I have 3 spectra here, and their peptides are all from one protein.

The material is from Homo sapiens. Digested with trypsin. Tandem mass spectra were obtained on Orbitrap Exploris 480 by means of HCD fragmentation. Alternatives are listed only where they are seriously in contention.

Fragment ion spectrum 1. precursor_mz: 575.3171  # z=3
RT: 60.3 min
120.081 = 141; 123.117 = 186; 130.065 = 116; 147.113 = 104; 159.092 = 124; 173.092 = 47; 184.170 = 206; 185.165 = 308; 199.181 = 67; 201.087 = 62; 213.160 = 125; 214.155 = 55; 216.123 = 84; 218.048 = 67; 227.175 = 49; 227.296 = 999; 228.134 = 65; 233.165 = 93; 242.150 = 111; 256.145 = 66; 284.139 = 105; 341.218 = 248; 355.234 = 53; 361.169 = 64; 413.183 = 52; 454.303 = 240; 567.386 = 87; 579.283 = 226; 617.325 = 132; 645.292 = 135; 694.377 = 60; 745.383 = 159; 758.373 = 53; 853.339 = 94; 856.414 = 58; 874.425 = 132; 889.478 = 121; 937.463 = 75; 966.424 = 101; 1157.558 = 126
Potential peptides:
1. IVQILPWEQNEQVK [0.99]
Peaks accounted for:
mz,ion
147.113,y1
617.325,y5
745.383,y6
874.425,y7
1157.558,y9
579.283,y9++
213.160,b2
341.218,b3
454.303,b4
567.386,b5
856.414,y7-H2O
185.165,a2
355.234,int QIL
413.183,int PWE
159.092,immonium W
Another precursor seems to contribute: M[+15.9949]GPTELLIEM[+15.9949]EDWK (3+, m/z 575.27): b6 645.292, b7 758.373, y6 853.339, y7 966.424

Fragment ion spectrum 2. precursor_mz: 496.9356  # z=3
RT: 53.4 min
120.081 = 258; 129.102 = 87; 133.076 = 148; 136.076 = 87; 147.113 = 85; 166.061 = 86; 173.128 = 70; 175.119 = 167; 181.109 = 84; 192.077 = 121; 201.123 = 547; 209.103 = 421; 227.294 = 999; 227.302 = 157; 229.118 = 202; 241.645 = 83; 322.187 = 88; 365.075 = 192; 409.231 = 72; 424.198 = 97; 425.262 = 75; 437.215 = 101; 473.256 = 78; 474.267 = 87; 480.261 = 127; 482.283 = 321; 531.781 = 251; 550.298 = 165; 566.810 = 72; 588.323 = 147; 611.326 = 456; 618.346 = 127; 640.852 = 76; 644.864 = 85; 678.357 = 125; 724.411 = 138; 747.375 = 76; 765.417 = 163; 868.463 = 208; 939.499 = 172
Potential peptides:
1. AHLDIAGSLEGHLR [0.99]
Peaks accounted for:
mz,ion
175.119,y1
425.262,y3
482.283,y4
241.645,y4++
611.326,y5
724.411,y6
868.463,y8
939.499,y9
640.852,y12++
473.256,y13+++
209.103,b2
322.187,b3
437.215,b4
550.298,b5
678.357,b7
747.375,b8-H2O
181.109,a2

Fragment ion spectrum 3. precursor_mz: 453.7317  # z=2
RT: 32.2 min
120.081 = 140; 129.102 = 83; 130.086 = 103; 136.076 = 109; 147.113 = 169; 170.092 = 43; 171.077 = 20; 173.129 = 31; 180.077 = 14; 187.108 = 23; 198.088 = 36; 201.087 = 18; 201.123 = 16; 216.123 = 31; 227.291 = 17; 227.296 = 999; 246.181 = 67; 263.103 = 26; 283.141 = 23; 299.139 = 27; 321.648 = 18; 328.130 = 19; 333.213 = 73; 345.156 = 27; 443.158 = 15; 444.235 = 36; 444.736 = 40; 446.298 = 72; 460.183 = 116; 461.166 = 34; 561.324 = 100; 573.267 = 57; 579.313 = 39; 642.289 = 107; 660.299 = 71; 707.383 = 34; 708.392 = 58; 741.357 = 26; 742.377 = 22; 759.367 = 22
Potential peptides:
1. [-17.0265]-QSFDLSVK [0.99]
Peaks accounted for:
mz,ion
147.113,y1
246.181,y2
333.213,y3
446.298,y4
561.324,y5
708.392,y6
461.166,b4
129.102,y1-H2O
130.086,y1-NH3
328.130,b3-H2O
443.158,b4-H2O
171.077,a2
120.081,immonium F

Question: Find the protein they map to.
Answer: Apolipoprotein B-100 (APOB, P04114).